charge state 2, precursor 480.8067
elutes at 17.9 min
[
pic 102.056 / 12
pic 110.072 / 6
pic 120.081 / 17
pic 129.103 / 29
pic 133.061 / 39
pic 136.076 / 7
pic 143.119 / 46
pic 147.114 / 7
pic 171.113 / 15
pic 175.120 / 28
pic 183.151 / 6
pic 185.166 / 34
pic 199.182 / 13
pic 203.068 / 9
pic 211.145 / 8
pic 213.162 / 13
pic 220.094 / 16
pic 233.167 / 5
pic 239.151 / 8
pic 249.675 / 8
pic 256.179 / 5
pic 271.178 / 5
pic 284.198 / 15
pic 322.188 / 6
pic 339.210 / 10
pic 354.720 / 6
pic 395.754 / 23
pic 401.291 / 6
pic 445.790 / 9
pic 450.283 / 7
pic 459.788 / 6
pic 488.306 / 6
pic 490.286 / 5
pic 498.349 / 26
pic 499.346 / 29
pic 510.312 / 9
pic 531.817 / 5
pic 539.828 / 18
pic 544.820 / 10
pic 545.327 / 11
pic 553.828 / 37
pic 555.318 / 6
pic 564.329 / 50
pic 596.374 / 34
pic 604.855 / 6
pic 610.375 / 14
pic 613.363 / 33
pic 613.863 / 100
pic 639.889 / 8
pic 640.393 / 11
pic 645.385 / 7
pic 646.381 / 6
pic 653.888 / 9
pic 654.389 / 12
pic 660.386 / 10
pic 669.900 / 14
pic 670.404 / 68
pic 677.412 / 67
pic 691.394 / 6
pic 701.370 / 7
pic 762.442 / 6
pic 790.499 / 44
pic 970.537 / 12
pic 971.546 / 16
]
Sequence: GIILNKFR [99%]
PTMs: none
Bonds covered: 6 of 7
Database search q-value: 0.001
Source protein: Cobyric acid synthase (cobQ, A0A8S0W8L8)
Residues: 405-412
Organism: Acididesulfobacillus acetoxydans
Neutral mass: 959.599 Da
Order not fixed by the main ion series: G1-I2
Annotation: F immonium at 120.081 | a2 at 143.119 | b2 at 171.113 | y1 at 175.120 | b3 at 284.198 | y2 at 322.188 | y5^2+ at 339.210 | y6^2+ at 395.754 | y3 at 450.283 | y4 at 564.329 | y5-NH3 at 660.386 | y5 at 677.412 | y6 at 790.499

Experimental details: The sample comes from Acididesulfobacillus acetoxydans. Sample conditions: strain: DSM 29876; material: cells; medium: anoxic basal medium with glycerol and yeast extract; time: mid-exponential phase; treatment: sulfate as electron acceptor (20 mM sulfate). Enzymatic digestion was performed using trypsin. How were the spectra acquired? On Orbitrap Exploris 480, using HCD.